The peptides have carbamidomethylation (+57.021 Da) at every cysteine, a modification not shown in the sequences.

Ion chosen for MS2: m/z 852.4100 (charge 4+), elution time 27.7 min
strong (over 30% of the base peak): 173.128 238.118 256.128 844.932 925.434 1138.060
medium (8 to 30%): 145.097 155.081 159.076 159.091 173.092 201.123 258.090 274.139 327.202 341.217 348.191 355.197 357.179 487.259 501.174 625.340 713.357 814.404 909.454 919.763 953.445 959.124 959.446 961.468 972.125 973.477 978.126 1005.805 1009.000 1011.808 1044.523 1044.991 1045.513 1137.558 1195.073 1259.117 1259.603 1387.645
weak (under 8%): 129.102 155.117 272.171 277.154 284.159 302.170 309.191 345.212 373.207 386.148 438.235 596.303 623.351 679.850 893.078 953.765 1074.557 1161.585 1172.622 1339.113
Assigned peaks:
272.171  y2
487.259  y4
713.357  y6
357.179  y6++
814.404  y7
961.468  y8
1074.557  y9
1161.585  y10
844.932  y14++
909.454  y15++
973.477  y16++
1009.000  y17++
1044.523  y18++
1137.558  y19++
1195.073  y20++
1259.117  y21++
1339.113  y22++
893.078  y22+++
1387.645  y23++
925.434  y23+++
959.124  y24+++
978.126  y25+++
1011.808  y26+++
173.092  b2
274.139  b3
373.207  b4
155.081  b2-H2O
256.128  b3-H2O
355.197  b4-H2O
145.097  a2
345.212  a4
159.076  internal TG
173.128  internal TV-CO
201.123  internal TV
258.090  internal PC
284.159  internal TTV-H2O
302.170  internal TTV
348.191  internal SIF
386.148  internal PCQ
501.174  internal PCQD
159.091  immonium W
1138.060  y19++ isotope
Peptide matches:
1. ATTVTGTPCQDWAAQEPHRHSIFTPETNPR isolated at M+1, probability 90%
Mods: only the fixed ones; Chemical formula: C146H221N45O48S; Cleavages seen: 22 of 29; Observed mass: 3405.611 Da (M+1 peak); Order taken from the database: A1-T2, P17-H20, P25-E26, T27-N28, P29-R30

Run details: The sample was taken from Homo sapiens. Recorded for this sample: material: urine; clinical group: healthy; extract: protein fraction (ultrafiltration retentate, digested); fraction: fraction 7-9; method: LC-MS/MS, Q Exactive. Fragmentation technique: HCD.